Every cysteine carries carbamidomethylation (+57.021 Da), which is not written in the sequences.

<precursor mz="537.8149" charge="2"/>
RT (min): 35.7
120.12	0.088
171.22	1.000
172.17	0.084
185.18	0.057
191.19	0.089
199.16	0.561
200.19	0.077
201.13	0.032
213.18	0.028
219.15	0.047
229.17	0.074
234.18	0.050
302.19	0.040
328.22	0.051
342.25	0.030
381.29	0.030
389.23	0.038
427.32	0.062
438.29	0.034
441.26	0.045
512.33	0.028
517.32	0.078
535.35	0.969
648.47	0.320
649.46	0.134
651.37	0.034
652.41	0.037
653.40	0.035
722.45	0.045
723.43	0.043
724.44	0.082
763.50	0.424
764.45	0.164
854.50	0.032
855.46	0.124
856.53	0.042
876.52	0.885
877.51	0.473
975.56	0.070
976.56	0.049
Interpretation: VVIDIPGFSK [0.99]
Precursor error: +2.9 ppm
Intensity explained: 82%
Cleavages seen: 8 of 9
Taxon: Nitrosopumilus maritimus
Order not fixed by the main ion series: S9-K10
Fragment assignments: F immonium at 120.12, a(2) at 171.22, b(2) at 199.16, y(2) at 234.18, y(3) at 381.29, b(4) at 427.32, y(4) at 438.29, a(5) at 512.33, y(5)-H2O at 517.32, y(5) at 535.35, y(6) at 648.47, y(6) M+1 at 649.46, y(7) at 763.50, y(7) M+1 at 764.45, y(8) at 876.52, y(8) M+1 at 877.51, y(9) at 975.56, y(9) M+1 at 976.56

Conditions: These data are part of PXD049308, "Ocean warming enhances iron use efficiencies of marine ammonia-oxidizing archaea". The specimen is from Nitrosopumilus maritimus SCM1. Sample conditions: strain: SCM1; material: whole cells; medium: trace metal clean medium with 1 mM ammonia. Protein cleavage by trypsin. Instrument | Orbitrap Fusion. The fragment scans are low resolution (about ±0.5 m/z).